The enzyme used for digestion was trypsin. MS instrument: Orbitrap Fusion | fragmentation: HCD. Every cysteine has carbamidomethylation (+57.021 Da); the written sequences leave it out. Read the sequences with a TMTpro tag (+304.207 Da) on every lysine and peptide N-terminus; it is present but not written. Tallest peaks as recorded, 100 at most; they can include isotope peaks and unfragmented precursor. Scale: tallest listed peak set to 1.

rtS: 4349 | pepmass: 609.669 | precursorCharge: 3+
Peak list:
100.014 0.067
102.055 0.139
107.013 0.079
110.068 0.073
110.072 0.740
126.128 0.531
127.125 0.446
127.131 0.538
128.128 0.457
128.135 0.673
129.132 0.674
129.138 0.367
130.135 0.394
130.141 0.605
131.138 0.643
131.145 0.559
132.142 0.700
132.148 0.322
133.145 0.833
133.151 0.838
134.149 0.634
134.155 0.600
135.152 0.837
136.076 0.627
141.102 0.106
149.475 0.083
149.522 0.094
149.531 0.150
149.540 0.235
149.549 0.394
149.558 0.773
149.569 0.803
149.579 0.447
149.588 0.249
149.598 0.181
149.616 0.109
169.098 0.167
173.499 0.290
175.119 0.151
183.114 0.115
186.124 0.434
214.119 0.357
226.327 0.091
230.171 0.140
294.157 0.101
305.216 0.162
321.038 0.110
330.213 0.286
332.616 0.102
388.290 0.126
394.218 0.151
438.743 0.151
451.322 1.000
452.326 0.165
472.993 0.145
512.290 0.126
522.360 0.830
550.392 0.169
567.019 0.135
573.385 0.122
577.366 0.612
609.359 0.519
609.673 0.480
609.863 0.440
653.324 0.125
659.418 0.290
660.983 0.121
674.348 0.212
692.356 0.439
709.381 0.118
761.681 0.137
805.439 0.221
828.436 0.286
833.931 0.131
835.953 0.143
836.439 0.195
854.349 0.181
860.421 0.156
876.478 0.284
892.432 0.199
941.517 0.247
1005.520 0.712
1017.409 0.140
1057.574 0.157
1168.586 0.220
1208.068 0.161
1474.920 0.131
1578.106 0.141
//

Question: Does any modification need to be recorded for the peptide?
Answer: None.

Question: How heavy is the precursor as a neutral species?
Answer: The m/z less the proton mass (1.00728), all multiplied by 3, is 1825.985 Da.

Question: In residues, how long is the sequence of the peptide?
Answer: Its length is 12 residues.

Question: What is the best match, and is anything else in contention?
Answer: EGGGSLAEYHAK
Certainty: 99%

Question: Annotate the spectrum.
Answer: y1 at 451.32, reporter at 133.15, reporter at 135.15, reporter at 133.15, y2 at 522.36, imm H at 110.07, b8 at 1005.52, reporter at 132.14, reporter at 129.13, reporter at 128.14, reporter at 131.14, reporter at 134.15, imm Y at 136.08, reporter at 130.14, reporter at 134.16, reporter at 131.15, reporter at 127.13, reporter at 126.13, parent 3+ at 609.67, reporter at 128.13, reporter at 127.13, b5 at 692.36, reporter at 130.14, reporter at 129.14, reporter at 132.15, y3 at 659.42, y3 2+ at 330.21, b7 at 876.48, b6 at 805.44, b9 at 1168.59, b5-H2O at 674.35, y1 M+1 at 452.33, tag ion at 305.22, imm E at 102.06, b10 2+ at 653.32